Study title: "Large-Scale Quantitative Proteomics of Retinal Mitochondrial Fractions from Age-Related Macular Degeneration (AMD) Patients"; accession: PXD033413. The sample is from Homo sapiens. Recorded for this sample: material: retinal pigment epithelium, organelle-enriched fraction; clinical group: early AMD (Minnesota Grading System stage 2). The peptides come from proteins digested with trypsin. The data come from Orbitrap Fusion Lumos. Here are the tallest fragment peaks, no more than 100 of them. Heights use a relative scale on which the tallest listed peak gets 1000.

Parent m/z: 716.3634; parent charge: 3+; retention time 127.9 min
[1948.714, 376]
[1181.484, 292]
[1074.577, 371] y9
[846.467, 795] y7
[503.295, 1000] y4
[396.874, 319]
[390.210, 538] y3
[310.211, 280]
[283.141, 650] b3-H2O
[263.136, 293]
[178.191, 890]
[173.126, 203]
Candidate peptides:
* VNSVSSGLAEEDLETLLQSR 60%
Measured neutral mass: 2146.068 Da